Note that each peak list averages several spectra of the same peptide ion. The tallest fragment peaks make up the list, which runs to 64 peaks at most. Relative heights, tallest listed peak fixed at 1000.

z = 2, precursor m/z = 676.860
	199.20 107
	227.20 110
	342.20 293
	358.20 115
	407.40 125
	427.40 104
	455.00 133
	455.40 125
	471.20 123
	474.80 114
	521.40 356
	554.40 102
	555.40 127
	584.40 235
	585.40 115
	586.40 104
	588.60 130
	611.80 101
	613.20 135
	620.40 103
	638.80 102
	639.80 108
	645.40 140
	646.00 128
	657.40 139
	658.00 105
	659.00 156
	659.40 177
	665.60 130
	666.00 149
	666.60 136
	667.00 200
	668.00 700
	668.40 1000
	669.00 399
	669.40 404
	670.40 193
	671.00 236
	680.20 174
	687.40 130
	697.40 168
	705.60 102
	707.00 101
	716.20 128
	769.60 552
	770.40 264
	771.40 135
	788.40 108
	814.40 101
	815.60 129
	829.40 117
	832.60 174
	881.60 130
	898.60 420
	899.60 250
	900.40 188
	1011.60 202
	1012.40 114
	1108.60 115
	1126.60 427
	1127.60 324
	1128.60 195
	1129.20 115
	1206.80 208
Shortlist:
1) IIDLETFNM(ox)LK 99%
Modified residues: oxidation on M9; Theoretical neutral mass: 1351.7057 Da; Share of listed intensity explained: 51%
Fragment assignments:
m/z 407.40: y3
m/z 521.40: y4
m/z 668.40: y5
m/z 769.60: y6
m/z 898.60: y7
m/z 1011.60: y8
m/z 1126.60: y9
m/z 620.40: y10(2+)
m/z 227.20: b2
m/z 342.20: b3
m/z 455.40: b4
m/z 584.40: b5
m/z 832.60: b7
m/z 1206.80: b10
m/z 1108.60: y9-18
m/z 199.20: a2
m/z 427.40: a4
m/z 668.00: precursor-18(2+)
m/z 585.40: b5 isotope
m/z 770.40: y6 isotope
m/z 899.60: y7 isotope
m/z 1012.40: y8 isotope
m/z 1127.60: y9 isotope

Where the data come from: Source species: Danio rerio. Ion dissociation was performed by CID. The fragment scans are low resolution (about ±0.5 m/z).